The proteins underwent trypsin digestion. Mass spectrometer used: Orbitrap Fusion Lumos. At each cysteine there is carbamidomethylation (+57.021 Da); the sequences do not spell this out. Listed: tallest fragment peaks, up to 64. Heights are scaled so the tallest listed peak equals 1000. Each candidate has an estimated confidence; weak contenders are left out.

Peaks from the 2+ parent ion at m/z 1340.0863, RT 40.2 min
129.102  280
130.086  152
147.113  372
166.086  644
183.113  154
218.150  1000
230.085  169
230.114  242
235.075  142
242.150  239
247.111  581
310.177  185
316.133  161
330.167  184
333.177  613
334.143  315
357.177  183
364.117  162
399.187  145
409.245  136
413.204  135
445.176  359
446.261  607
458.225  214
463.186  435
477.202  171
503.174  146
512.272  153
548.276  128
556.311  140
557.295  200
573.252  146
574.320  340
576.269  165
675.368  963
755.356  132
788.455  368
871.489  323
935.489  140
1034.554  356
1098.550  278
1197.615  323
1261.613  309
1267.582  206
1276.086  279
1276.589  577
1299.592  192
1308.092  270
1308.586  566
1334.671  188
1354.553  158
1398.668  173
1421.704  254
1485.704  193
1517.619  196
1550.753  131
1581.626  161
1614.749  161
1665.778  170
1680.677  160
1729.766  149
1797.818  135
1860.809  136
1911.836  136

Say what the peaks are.
147.11	y(1)
218.15	y(2)
333.18	y(3)
446.26	y(4)
574.32	y(5)
675.37	y(6)
788.46	y(7)
935.49	y(8)
1098.55	y(9)
1261.61	y(10)
1398.67	y(11)
1485.70	y(12)
1614.75	y(13)
1729.77	y(14)
1860.81	y(15)
247.11	b(2)
334.14	b(3)
463.19	b(4)
576.27	b(5)
1581.63	b(13)
129.10	y(1)-H2O
130.09	y(1)-NH3
556.31	y(5)-H2O
557.30	y(5)-NH3
871.49	y(8)-CH4SO
1034.55	y(9)-CH4SO
1197.62	y(10)-CH4SO
1334.67	y(11)-CH4SO
1421.70	y(12)-CH4SO
1550.75	y(13)-CH4SO
1665.78	y(14)-CH4SO
1911.84	y(16)-CH4SO
183.11	b(2)-CH4SO
316.13	b(3)-H2O
399.19	b(4)-CH4SO
445.18	b(4)-H2O
512.27	b(5)-CH4SO
755.36	b(7)-CH4SO
1354.55	b(12)-CH4SO
1517.62	b(13)-CH4SO
1680.68	b(14)-CH4SO
548.28	a(5)
1308.09	p-CH4SO²⁺
230.11	int TQ
235.08	int M(ox)S
242.15	int LQ
330.17	int SEL
357.18	int LQD
364.12	int M(ox)SE
458.23	int SELQ
477.20	int M(ox)SEL
1308.59	p-CH4SO²⁺ M+1

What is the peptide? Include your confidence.
  VM(ox)SELQDMDESHYYM(ox)ITQLDAK, 99%